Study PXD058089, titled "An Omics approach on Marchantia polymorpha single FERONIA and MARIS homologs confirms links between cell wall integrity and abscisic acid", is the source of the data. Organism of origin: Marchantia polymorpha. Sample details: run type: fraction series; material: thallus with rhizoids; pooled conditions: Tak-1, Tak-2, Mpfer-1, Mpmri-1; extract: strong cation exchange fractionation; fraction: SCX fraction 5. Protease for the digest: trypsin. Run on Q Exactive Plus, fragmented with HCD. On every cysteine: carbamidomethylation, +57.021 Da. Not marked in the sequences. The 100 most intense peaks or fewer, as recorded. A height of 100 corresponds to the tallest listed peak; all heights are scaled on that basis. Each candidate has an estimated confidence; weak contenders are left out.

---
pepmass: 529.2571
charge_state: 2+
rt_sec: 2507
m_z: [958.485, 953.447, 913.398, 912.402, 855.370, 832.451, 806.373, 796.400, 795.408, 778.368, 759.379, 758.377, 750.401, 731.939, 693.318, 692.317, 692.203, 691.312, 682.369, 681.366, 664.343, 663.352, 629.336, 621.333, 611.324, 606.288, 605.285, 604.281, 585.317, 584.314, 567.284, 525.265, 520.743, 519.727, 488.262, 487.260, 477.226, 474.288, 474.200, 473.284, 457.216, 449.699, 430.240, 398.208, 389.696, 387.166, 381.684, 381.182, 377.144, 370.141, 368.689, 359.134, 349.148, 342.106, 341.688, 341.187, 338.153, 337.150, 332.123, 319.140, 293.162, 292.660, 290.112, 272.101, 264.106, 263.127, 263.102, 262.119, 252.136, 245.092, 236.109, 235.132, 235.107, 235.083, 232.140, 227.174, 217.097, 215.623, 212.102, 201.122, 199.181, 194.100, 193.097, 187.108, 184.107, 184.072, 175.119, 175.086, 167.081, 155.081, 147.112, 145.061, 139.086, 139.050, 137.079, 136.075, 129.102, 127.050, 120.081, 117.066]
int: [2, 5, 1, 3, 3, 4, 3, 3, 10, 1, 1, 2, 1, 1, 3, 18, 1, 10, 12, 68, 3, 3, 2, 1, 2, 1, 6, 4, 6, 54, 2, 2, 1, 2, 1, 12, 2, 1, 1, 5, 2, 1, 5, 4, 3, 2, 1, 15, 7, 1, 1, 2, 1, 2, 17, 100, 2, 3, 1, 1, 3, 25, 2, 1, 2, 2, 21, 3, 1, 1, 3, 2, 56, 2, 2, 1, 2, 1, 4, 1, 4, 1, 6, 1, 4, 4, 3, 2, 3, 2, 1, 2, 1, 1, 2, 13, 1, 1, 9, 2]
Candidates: {"DFNPPGPTGR": "almost certain, 99%"}
Calculated monoisotopic mass: 1056.4989 Da
Mass error: +0.7 ppm
Intensity explained: 71%
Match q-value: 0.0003
Species: Marchantia polymorpha
Precursor neutral mass: 1056.500 Da
Peak identities:
175.119: y1
232.140: y2
430.240: y4
487.260: y5
584.314: y6
292.660: y6^2
681.366: y7
341.187: y7^2
795.408: y8
398.208: y8^2
263.102: b2
377.144: b3
474.200: b4
235.132: y5-H2O^2
567.284: y6-NH3
663.352: y7-H2O
664.343: y7-NH3
389.696: y8-NH3^2
245.092: b2-H2O
359.134: b3-H2O
235.107: a2
349.148: a3
520.743: p-NH3^2
155.081: int PG
184.107: int NP-CO
212.102: int NP
252.136: int PPG
262.119: int FN
120.081: imm. F
236.109: a2 13C
264.106: b2 13C
293.162: y6^2 13C
341.688: y7^2 13C
488.262: y5 13C
585.317: y6 13C
682.369: y7 13C